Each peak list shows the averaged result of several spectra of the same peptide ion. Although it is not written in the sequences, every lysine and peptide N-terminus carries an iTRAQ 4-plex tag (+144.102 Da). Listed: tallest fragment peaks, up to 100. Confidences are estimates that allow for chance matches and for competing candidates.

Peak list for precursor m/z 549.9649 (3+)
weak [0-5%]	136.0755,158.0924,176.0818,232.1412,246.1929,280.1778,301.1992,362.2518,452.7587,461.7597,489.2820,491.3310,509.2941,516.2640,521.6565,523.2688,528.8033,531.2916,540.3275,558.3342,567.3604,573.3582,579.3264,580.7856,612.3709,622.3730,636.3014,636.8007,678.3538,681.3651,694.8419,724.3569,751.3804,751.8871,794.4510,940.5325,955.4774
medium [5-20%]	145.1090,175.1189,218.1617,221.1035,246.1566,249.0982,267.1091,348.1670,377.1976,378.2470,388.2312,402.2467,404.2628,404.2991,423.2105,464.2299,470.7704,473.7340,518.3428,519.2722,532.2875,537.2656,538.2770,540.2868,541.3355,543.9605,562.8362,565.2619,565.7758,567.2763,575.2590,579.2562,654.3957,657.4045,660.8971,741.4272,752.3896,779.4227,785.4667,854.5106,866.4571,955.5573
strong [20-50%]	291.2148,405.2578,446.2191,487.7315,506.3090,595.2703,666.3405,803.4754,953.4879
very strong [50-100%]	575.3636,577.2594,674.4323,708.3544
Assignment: TMSMIHEVGLNK - very high, 99%
Modified residues: only the fixed ones
Monoisotopic mass: 1646.8728 Da
Residues whose order the peaks leave open: none
Labelled peaks: 291.2148 = y1; 405.2578 = y2; 518.3428 = y3; 575.3636 = y4; 674.4323 = y5; 803.4754 = y6; 940.5325 = y7; 470.7704 = y7^2+; 246.1566 = b1; 377.1976 = b2; 464.2299 = b3; 595.2703 = b4; 708.3544 = b5; 423.2105 = b6^2+; 487.7315 = b7^2+; 537.2656 = b8^2+; 565.7758 = b9^2+; 388.2312 = y2-17; 558.3342 = y4-17; 657.4045 = y5-17; 785.4667 = y6-18; 446.2191 = b3-18; 577.2594 = b4-18; 218.1617 = a1; 567.2763 = a4; 543.9605 = p-18^3+; 249.0982 = internal HE-18; 267.1091 = internal HE; 145.1090 = whole tag

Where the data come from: The specimen is from Plasmodium falciparum. How were the ions fragmented? By HCD.